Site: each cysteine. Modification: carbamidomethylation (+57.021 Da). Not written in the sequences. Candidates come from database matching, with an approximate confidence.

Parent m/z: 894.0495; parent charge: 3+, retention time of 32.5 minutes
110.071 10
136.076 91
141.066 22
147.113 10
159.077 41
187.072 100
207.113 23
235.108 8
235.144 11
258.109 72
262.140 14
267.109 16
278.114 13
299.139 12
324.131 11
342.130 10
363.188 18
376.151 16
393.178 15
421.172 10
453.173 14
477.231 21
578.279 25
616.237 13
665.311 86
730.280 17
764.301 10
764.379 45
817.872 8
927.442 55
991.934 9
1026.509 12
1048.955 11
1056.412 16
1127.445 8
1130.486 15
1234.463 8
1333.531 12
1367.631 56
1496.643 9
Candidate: GEAYYNYGEHEPDEVYVSTNTDK
Posterior probability: 0.99
Other candidates: none found
Elemental formula: C117H162N28O45
Mass error: +0.7 ppm
Explained intensity: 83%
Cleavages seen: 15 of 22
Peak identities: 110.071 = immonium H; 136.076 = immonium Y; 147.113 = y1; 159.077 = a2; 187.072 = b2; 207.113 = AY-CO internal; 235.108 = AY internal; 258.109 = b3; 262.140 = y2; 267.109 = EH internal; 278.114 = YN internal; 324.131 = GEH internal; 342.130 = EPD internal; 363.188 = y3; 393.178 = a4; 421.172 = b4; 453.173 = GEHE internal; 477.231 = y4; 578.279 = y5; 665.311 = y6; 764.379 = y7; 927.442 = y8; 991.934 = y17^2; 1026.509 = y9; 1048.955 = y18^2; 1130.486 = y19^2; 1367.631 = y12

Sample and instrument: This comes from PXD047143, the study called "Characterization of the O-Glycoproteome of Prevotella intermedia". The sample was taken from Prevotella intermedia ATCC 25611 = DSM 20706. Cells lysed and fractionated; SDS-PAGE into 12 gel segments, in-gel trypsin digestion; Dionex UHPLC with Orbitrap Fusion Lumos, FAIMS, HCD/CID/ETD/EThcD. Sample conditions: strain: ATCC 25611. The digestion used trypsin. Mass spectrometer used: Orbitrap Fusion Lumos.